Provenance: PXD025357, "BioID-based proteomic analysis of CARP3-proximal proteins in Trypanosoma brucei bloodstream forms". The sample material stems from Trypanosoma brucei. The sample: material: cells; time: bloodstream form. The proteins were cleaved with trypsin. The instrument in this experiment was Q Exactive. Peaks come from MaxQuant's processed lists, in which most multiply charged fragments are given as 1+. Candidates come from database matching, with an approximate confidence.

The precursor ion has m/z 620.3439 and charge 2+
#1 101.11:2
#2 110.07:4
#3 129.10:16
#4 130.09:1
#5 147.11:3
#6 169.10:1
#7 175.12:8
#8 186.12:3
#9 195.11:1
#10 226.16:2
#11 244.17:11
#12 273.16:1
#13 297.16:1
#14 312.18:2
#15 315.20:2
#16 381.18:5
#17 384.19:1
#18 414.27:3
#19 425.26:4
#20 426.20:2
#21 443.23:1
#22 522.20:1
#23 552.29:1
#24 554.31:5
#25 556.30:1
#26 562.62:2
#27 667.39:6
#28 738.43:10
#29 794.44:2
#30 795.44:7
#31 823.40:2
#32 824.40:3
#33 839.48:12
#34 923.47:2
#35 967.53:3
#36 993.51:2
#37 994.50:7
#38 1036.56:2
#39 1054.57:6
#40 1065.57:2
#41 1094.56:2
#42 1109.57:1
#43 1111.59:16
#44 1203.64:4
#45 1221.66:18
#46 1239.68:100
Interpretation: KGSQTAIELHR
Conf.: confident
Theoretical neutral mass: 1238.6731 Da; Precursor mass error: +0.1 ppm; Cleavages seen: 10 of 10; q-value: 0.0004; Organism: Trypanosoma brucei; Neutral mass: 1238.673 Da
Fragment assignments: a1 = 101.11 | Imm-H = 110.07 | b2-NH3 = 169.10 | y1 = 175.12 | b2 = 186.12 | b3 = 273.16 | y2 = 312.18 | b4-NH3 = 384.19 | y3 = 425.26 | y4 = 554.31 | y10(2+) = 556.30 | y5 = 667.39 | y6 = 738.43 | y7 = 839.48 | y8 = 967.53 | y9-H2O = 1036.56 | y9 = 1054.57 | b10 = 1065.57 | y10-NH3 = 1094.56 | y10 = 1111.59 | p = 1239.68